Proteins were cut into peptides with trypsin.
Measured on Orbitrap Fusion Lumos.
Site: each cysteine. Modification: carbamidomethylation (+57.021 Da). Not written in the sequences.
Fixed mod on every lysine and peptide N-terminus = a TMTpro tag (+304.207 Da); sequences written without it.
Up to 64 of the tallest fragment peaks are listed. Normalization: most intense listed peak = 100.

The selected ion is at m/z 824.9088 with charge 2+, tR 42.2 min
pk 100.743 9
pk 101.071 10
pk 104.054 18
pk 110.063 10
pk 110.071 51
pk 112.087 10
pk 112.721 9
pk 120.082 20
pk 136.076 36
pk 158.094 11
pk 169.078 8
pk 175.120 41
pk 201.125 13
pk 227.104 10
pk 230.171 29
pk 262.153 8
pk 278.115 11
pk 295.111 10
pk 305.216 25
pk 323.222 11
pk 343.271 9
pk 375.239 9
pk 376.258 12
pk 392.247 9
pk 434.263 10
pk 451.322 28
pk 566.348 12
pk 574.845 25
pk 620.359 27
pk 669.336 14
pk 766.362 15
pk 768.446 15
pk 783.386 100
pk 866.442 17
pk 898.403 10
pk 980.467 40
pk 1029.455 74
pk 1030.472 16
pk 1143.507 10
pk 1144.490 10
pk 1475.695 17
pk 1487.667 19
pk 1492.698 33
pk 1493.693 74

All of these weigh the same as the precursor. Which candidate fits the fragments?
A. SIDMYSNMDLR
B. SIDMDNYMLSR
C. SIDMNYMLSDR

SIDMDNYMLSR, labeled B.

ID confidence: very high
Interpreted peaks: 104.054 = imm(M) | 112.087 = imm(R-NH3) | 136.076 = imm(Y) | 158.094 = y1-NH3 | 175.120 = y1 | 201.125 = internal-LS | 262.153 = y2 | 278.115 = internal-NY | 295.111 = internal-YM | 305.216 = tag ion | 375.239 = y3 | 392.247 = b1 | 620.359 = b3 | 669.336 = y5 | 766.362 = y6-NH3 | 783.386 = y6 | 866.442 = b5 | 898.403 = y7 | 980.467 = b6 | 1029.455 = y8 | 1144.490 = y9